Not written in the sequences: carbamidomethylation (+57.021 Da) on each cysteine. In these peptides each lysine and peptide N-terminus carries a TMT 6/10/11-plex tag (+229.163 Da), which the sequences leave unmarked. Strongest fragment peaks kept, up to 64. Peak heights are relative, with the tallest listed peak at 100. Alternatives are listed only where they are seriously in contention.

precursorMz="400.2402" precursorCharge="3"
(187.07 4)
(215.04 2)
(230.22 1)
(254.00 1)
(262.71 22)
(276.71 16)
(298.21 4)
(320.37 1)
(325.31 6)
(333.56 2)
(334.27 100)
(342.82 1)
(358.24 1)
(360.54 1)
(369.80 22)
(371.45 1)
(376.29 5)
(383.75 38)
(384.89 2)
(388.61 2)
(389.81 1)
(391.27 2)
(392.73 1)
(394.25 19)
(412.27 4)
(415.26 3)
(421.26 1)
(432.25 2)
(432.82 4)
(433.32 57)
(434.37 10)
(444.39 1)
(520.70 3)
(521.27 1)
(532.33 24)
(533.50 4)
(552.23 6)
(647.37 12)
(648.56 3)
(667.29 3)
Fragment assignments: 276.71 b3++; 334.27 b4++; 376.29 y1; 383.75 b5++; 394.25 precursor-H2O+++; 433.32 y2; 434.37 y2 isotope; 532.33 y3; 533.50 y3 isotope; 552.23 b3; 647.37 y4; 648.56 y4 isotope; 667.29 b4
Interpretation: QGHDVGK
Confidence: confident, 99%
Alternative assignments: none close
Modified residues: only the fixed ones
Molecular formula: C46[13C]8H89N13[15N]2O15
Calculated monoisotopic mass: 1197.6872 Da
Error: +9.7 ppm
Matched intensity: 75%
Bond coverage: 4 of 6
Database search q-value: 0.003
Taxon: Escherichia coli
Precursor neutral mass: 1197.699 Da
Termini: one end was not made by the enzyme
Stretches of unproven order: Q1-H3

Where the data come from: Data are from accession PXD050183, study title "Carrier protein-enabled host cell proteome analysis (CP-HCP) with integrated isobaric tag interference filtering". The sample was obtained from Escherichia coli. Protease: trypsin. For these measurements the instrument was Orbitrap Fusion and fragmentation was done by CID. MS2 resolution: low (0.5 m/z tolerance).